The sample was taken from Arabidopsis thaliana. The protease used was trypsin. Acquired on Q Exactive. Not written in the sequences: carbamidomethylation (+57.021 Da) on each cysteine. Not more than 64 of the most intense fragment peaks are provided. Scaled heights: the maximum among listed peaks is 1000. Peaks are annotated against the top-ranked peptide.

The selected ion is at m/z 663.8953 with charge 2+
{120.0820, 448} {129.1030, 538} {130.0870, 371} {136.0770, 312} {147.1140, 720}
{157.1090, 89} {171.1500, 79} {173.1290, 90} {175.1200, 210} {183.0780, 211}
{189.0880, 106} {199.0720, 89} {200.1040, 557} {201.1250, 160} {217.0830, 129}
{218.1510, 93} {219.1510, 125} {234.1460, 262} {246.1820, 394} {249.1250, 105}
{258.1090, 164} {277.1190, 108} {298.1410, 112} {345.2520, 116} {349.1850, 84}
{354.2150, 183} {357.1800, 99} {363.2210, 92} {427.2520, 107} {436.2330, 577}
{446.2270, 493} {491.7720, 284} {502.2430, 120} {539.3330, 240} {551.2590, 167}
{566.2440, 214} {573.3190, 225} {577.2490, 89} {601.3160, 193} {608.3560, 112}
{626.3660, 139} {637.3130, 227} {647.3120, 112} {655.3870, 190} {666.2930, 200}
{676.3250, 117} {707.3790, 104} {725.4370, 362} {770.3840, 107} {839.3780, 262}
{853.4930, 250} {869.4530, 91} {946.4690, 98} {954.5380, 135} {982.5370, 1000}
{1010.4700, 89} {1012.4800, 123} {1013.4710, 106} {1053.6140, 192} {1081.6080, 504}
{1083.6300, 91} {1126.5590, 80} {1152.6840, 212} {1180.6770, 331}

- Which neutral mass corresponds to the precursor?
  1325.776 Da, the result of (m/z minus 1.00728) times 2.

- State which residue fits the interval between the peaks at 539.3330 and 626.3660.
  Difference 87.0330, in line with serine (S) (residue mass 87.0320).

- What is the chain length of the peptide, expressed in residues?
  The peptide is 12 residues long.

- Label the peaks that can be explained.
  147.1140 is y1, 246.1820 is y2, 345.2520 is y3, 539.3330 is b5, 626.3660 is b6, 725.4370 is b7, 363.2210 is b7++, 853.4930 is b8, 427.2520 is b8++, 982.5370 is b9, 491.7720 is b9++, 1081.6080 is b10, 1180.6770 is b11, 129.1030 is y1-H2O, 130.0870 is y1-NH3, 608.3560 is b6-H2O, 354.2150 is b7-H2O++, 954.5380 is a9, 1053.6140 is a10, 1152.6840 is a11, 655.3870 is precursor-NH3++, 258.1090 is QE internal, 357.1800 is VQE internal

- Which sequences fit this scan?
  RSPVVSVQEVVK
Confidence in the match: firm

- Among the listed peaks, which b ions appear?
  b5, b6, b7, b8, b9, b10 and b11.

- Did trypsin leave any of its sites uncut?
  Yes; the enzyme missed 1, after R1.

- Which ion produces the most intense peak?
  Peak at m/z 982.5370, assigned b9: the first 9 residues (RSPVVSVQE), charge 1+.